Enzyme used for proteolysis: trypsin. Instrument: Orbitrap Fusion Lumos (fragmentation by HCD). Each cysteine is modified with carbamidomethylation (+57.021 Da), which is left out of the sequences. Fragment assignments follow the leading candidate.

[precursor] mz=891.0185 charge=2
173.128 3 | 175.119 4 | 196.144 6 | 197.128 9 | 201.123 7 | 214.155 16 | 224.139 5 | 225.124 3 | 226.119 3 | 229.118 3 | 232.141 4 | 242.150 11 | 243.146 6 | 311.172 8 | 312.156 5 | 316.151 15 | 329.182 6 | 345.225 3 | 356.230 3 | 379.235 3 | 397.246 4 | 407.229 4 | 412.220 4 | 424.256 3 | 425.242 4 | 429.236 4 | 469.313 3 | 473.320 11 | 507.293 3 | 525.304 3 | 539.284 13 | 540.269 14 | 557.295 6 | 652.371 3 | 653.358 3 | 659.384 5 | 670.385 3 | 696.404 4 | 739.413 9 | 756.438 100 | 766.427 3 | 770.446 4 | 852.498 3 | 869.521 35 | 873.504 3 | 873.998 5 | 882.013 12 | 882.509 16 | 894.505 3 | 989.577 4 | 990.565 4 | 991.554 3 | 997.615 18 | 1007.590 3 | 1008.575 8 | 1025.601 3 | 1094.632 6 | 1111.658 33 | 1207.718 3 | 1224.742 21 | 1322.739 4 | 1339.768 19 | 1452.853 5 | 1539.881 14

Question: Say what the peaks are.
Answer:
175.119 y1
232.141 y2
345.225 y3
473.320 y4
659.384 y6
756.438 y7
869.521 y8
997.615 y9
1111.658 y10
1224.742 y11
1339.768 y12
1452.853 y13
1539.881 y14
770.446 y14²⁺
242.150 b2
329.182 b3
557.295 b5
1025.601 b9
739.413 y7-NH3
852.498 y8-NH3
1094.632 y10-NH3
1207.718 y11-NH3
1322.739 y12-NH3
224.139 b2-H2O
225.124 b2-NH3
311.172 b3-H2O
312.156 b3-NH3
424.256 b4-H2O
425.242 b4-NH3
539.284 b5-H2O
540.269 b5-NH3
652.371 b6-H2O
653.358 b6-NH3
894.505 b8-H2O
1007.590 b9-H2O
1008.575 b9-NH3
214.155 a2
882.013 prec-H2O²⁺
882.509 prec-NH3²⁺
173.128 internal LS-CO
201.123 internal LS
229.118 internal LD
243.146 internal NK
316.151 internal SLD
356.230 internal INK
412.220 internal PGEK
429.236 internal LSLD
469.313 internal INKL
525.304 internal PGEKL

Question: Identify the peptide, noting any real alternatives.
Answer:
#1 QLSLDINKLPGEKLGR, 99%

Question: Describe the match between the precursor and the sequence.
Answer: The mass error is +1.0 ppm, as the calculated m/z is 891.0176.